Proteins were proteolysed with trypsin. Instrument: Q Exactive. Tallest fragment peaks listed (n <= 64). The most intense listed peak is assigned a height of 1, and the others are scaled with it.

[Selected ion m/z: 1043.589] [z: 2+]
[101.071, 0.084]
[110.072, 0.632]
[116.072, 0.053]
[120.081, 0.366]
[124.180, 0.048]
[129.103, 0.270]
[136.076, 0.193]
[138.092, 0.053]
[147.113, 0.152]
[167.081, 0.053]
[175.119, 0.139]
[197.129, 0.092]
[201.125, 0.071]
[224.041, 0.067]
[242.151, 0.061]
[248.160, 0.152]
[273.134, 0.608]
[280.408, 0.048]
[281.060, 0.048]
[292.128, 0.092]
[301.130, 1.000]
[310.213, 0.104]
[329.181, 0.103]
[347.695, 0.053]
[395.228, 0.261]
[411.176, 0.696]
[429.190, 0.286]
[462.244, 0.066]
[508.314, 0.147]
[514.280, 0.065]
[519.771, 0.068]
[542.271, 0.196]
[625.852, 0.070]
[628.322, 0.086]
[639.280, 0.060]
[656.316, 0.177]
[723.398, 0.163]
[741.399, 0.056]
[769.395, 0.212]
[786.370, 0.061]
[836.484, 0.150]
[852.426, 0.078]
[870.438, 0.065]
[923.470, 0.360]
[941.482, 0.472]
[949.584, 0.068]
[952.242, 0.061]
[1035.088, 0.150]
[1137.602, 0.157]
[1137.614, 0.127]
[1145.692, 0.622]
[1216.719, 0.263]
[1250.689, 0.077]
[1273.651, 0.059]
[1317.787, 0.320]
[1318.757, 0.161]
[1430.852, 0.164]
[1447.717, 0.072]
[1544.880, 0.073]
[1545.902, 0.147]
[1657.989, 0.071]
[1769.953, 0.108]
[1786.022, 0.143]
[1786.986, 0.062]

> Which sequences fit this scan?
1. HYQLNLTAPVLLSQLFTK - 0.99

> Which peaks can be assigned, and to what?
147.11: y1; 248.16: y2; 395.23: y3; 508.31: y4; 723.40: y6; 836.48: y7; 949.58: y8; 1145.69: y10; 1216.72: y11; 1317.79: y12; 1430.85: y13; 1544.88: y14; 1657.99: y15; 1786.02: y16; 301.13: b2; 429.19: b3; 542.27: b4; 656.32: b5; 769.40: b6; 870.44: b7; 941.48: b8; 519.77: b9^2; 1137.60: b10; 1250.69: b11; 625.85: b11^2; 129.10: y1-H2O; 411.18: b3-H2O; 639.28: b5-NH3; 852.43: b7-H2O; 923.47: b8-H2O; 273.13: a2; 514.28: a4; 628.32: a5; 741.40: a6; 1035.09: p-NH3^2; 197.13: internal PV; 201.13: internal LS; 242.15: internal QL; 292.13: internal YQ; 310.21: internal PVL; 329.18: internal NLT; 101.07: imm Q; 110.07: imm H; 120.08: imm F; 136.08: imm Y

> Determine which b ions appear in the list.
b2, b3, b4, b5, b6, b7, b8, b9, b10 and b11.

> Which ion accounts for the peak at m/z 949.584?
It is y8 at m/z 949.584: the last 8 residues (LLSQLFTK), charge 1+.

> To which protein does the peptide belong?
Benzil reductase ((S)-benzoin forming) (yueD, O32099), residues 101 to 118.